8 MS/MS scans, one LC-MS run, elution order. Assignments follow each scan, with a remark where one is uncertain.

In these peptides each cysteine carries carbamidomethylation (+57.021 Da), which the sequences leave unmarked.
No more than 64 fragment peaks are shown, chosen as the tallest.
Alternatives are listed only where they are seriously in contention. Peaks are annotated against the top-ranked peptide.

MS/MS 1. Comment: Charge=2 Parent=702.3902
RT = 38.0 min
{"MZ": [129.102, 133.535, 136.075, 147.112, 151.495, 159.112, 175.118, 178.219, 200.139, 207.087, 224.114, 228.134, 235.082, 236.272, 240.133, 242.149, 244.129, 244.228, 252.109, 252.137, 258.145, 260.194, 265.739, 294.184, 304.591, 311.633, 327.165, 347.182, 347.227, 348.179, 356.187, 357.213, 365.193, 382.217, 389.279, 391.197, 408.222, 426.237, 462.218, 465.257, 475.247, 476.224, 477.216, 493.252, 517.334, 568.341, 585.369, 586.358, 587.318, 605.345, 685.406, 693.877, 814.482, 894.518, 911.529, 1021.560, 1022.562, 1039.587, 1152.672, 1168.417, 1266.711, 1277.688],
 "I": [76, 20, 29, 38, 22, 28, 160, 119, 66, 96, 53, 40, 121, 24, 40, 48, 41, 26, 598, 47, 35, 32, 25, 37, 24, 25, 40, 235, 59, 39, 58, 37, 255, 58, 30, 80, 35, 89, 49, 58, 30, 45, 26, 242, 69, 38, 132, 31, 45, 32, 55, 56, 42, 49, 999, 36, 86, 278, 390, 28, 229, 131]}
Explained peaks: y1 +R at 175.118; y5 at 585.369; y7 +TQ at 814.482; y8 +P at 911.529; y9 +Q at 1039.587; y10 +L at 1152.672; y11 +N at 1266.711; b2 +HN at 252.109; b3 +L at 365.193; b4 +Q at 493.252; y5-NH3 at 568.341; y9-NH3 at 1022.562; b2-NH3 at 235.082; b3-H2O at 347.182; b4-NH3 at 476.224; a2 at 224.114; a4 at 465.257; precursor-NH3²⁺ at 693.877; internal NL-CO at 200.139; internal NL at 228.134; internal LQ at 242.149; internal QPT at 327.165; internal QPSL at 426.237
Candidates:
#1 HNLQPTQPSLIR | confident, 99%
Mass error: -1.6 ppm
Bond coverage: 7 of 11

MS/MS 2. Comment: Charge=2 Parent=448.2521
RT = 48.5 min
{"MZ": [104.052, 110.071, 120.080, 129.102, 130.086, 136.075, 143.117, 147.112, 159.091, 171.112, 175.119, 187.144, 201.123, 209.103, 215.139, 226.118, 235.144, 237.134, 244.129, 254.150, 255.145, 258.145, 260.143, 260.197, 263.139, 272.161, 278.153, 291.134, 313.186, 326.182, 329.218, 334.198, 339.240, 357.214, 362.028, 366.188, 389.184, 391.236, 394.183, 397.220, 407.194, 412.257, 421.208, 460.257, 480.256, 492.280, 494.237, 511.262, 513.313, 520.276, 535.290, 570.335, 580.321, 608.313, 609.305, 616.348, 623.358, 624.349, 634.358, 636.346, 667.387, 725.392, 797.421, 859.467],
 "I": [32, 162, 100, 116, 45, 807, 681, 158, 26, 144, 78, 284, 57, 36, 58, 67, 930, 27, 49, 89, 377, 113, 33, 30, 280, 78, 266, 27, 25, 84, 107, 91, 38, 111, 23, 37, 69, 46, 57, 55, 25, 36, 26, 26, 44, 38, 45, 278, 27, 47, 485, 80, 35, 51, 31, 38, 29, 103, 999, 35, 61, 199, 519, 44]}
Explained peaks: y2 +HV at 255.145; y3 +A at 326.182; y4 +A at 397.220; y5 +N at 511.262; y6 +I at 624.349; y7 +T at 725.392; b2 +GI at 171.112; b3 +T at 272.161; y2-H2O at 237.134; y5-NH3 at 494.237; b3-H2O at 254.150; b7-H2O at 623.358; a2 at 143.117; internal NAAH at 394.183; Imm-H at 110.071
Candidates:
#1 GITINAAHV | confident, 99%
Mass error: -3.0 ppm
Bond coverage: 6 of 8

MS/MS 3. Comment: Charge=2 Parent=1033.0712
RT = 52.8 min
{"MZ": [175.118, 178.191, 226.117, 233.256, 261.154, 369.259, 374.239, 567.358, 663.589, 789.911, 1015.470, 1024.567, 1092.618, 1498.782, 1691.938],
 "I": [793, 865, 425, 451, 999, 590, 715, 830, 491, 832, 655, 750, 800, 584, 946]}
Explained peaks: y2 +NK at 261.154; y3 +L at 374.239; y14 at 1498.782; b3 +RVL at 369.259; b5 +PT at 567.358; b10 at 1092.618; b15²⁺ at 789.911; precursor-NH3²⁺ at 1024.567; internal PQ at 226.117
Candidates:
#1 RVLPTPQTQATQEGALLNK | probable, 90%
Mass error: -2.4 ppm
Bond coverage: 6 of 18

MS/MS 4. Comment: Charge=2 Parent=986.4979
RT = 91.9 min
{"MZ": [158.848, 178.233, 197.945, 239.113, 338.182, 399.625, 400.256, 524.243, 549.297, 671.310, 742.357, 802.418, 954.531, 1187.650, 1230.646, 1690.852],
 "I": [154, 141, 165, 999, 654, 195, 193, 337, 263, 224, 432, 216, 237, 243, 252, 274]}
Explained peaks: b2 +TH at 239.113; b3 +V at 338.182; b5 +AD at 524.243; b6 +F at 671.310; b7 +A at 742.357
Candidates:
#1 THVADFAPEVAWVTRSGK via the M+1 peak | likely, 70%

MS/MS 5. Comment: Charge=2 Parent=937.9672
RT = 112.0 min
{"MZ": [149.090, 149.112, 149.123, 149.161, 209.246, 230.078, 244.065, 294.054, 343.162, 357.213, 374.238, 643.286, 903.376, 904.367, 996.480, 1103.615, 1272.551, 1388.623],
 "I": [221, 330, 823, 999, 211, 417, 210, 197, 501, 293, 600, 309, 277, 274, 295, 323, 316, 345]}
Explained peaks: y3 +NLK at 374.238; y10 at 1103.615; b2 +ND at 230.078; b3 +L at 343.162; b5 +YH at 643.286; b7 +EM at 903.376; b12 at 1388.623; y3-NH3 at 357.213
Candidates:
#1 NDLYHEMIESGVINLK | probable, 90%
Mass error: -2.4 ppm
Bond coverage: 7 of 15

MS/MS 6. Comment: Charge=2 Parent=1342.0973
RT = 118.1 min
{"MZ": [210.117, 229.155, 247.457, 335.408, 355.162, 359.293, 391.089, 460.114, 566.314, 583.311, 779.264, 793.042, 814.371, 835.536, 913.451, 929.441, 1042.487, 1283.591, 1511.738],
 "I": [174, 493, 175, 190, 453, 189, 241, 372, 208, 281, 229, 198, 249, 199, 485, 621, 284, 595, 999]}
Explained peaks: y2 +PI at 229.155; y5 +PQE at 583.311; y8 +SKD at 913.451; y9 +E at 1042.487; y13 at 1511.738; b3 +CDD at 391.089; b4-H2O at 460.114; b7-H2O at 779.264; internal PQE at 355.162
Candidates:
#1 CDDSVGYFVEPCIVESKDPQEPI | probable, 90%
Mass error: -1.1 ppm
Bond coverage: 6 of 22

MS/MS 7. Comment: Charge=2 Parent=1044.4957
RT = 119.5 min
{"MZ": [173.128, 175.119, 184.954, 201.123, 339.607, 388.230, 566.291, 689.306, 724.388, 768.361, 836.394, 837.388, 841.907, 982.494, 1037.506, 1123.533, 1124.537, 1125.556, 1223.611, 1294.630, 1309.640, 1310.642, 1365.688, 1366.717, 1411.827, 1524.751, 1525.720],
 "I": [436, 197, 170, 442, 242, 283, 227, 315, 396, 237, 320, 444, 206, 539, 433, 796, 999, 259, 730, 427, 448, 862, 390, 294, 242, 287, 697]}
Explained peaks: y1 +R at 175.119; y7 at 837.388; y9 +SL at 1037.506; y10 +S at 1124.537; y11 +V at 1223.611; y12 +S at 1310.642; y14 +SQ at 1525.720; b2 +TV at 201.123; a2 at 173.128
Candidates:
#1 TVNTFSQSVSSLFGEDN[Deamidated]VR | unlikely, 35%

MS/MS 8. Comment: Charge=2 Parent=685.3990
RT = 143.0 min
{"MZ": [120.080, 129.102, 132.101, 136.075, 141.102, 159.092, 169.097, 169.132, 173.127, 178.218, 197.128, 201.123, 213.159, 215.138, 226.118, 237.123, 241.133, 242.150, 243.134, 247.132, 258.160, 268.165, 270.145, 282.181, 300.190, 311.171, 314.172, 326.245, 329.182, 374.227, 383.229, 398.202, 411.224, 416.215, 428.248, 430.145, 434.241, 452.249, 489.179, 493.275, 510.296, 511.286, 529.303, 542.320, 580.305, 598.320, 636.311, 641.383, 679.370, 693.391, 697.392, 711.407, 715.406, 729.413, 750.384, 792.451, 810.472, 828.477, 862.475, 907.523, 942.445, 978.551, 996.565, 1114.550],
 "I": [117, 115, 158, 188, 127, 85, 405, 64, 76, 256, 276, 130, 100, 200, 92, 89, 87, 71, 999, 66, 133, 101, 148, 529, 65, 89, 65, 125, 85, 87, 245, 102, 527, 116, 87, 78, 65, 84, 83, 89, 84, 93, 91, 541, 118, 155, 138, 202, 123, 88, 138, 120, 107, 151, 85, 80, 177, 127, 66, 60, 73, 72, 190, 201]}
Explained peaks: y1 +I at 132.101; y3 +LE at 374.227; y5 +PA at 542.320; y6 +V at 641.383; b2 +IS at 201.123; b5 +SIQ at 529.303; b7 +SI at 729.413; b8 +V at 828.477; b10 +PA at 996.565; y2-H2O at 243.134; b3-H2O at 270.145; b4-H2O at 383.229; b5-H2O at 511.286; b6-H2O at 598.320; b7-H2O at 711.407; b8-H2O at 810.472; b9-H2O at 907.523; b10-H2O at 978.551; a2 at 173.127; internal VPA at 268.165; internal PAL at 282.181; internal SIV at 300.190; internal SIQ-H2O at 311.171; internal ALE at 314.172; internal SIQ at 329.182; internal PALE at 411.224; internal SSIQ at 416.215; internal QSIV at 428.248
Candidates:
#1 ISSIQSIVPALEI | confident, 99%
Mass error: -2.2 ppm
Bond coverage: 6 of 12

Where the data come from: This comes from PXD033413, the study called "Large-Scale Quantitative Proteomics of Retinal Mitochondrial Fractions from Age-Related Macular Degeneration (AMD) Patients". The biological material was derived from Homo sapiens. The sample: material: retinal pigment epithelium, organelle-enriched fraction; clinical group: early AMD (Minnesota Grading System stage 2). Protease for the digest: trypsin. The spectra were recorded on Orbitrap Fusion Lumos.